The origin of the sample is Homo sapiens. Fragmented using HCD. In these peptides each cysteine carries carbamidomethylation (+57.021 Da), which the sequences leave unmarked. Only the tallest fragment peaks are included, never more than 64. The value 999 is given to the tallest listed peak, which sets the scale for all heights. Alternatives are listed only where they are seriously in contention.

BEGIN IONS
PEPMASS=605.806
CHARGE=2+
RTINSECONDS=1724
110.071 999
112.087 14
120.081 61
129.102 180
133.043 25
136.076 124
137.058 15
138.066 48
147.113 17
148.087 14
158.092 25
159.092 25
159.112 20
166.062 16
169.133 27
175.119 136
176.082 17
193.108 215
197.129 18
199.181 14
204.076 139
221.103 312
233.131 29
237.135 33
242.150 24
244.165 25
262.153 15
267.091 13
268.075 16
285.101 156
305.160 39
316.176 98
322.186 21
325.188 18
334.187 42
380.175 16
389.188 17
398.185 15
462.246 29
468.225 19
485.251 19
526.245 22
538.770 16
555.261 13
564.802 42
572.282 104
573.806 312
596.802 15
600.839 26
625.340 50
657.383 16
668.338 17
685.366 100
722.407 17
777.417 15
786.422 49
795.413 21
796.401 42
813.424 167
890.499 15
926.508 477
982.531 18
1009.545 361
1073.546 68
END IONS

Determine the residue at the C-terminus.
R = arginine.

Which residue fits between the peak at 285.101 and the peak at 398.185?
The gap equals 113.084 and corresponds to leucine or isoleucine (L/I), which has a residue mass of 113.084.

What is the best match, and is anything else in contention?
#1 HM(ox)LQISYFR | secure, 99%

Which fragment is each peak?
110.071 (Imm-H), 926.508 (y7), 1009.545 (y8-CH4SO), 573.806 (precursor-CH4SO(2+)), 221.103 (b2-CH4SO), 813.424 (y6), 285.101 (b2), 175.119 (y1), 136.076 (Imm-Y), 572.282 (y4), 685.366 (y5), 1073.546 (y8), 120.081 (Imm-F), 334.187 (b3-CH4SO), 796.401 (y6-NH3), 305.160 (y2-NH3), 462.246 (b4-CH4SO), 158.092 (y1-NH3), 242.150 (internal LQ), 526.245 (b4), 795.413 (y6-H2O), 322.186 (y2), 468.225 (y3-NH3), 485.251 (y3), 668.338 (y5-NH3), 389.188 (internal M(ox)LQ), 380.175 (b3-H2O), 398.185 (b3), 596.802 (precursor-H2O(2+)), 112.087 (Imm-R-NH3), 555.261 (y4-NH3), 267.091 (b2-H2O)

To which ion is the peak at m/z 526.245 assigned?
The signal at m/z 526.245 corresponds to b4, namely the first 4 residues (HMLQ), charge 1+.

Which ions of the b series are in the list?
b2, b3 and b4.

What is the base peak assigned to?
The signal at m/z 110.071 corresponds to Imm-H, namely the immonium ion of histidine.

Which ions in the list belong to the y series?
y1, y2, y3, y4, y5, y6, y7 and y8.